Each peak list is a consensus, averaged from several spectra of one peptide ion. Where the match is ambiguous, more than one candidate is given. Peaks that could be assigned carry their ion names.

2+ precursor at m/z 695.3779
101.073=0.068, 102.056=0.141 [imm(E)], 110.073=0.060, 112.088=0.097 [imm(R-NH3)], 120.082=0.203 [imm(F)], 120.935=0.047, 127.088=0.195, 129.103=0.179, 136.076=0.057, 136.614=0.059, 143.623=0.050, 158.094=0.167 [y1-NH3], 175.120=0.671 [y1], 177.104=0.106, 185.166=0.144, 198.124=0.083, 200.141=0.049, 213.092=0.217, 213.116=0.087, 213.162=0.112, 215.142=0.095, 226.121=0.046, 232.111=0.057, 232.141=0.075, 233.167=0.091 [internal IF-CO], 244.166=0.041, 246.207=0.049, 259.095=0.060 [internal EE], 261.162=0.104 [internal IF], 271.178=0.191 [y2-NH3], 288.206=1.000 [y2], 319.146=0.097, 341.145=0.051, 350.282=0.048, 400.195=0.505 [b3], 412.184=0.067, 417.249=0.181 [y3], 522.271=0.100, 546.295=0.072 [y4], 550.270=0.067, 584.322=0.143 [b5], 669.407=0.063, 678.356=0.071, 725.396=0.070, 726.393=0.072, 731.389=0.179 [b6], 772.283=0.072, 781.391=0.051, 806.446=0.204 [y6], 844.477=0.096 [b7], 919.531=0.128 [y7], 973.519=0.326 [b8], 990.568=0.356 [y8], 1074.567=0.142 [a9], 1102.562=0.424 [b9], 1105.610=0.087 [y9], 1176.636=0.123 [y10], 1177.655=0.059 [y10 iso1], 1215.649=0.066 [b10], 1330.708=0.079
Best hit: [Carbamidomethyl]-RADAIFIEELR
How sure: firm
PTMs: carbamidomethylation on the N-terminus
Formula: C61H100N18O19
Explained intensity: 68%
Source protein: GMP synthase [glutamine-hydrolyzing] (guaA, P04079)
Protein's organism: Escherichia coli

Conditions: Sample organism: Escherichia coli. Fragmented using HCD.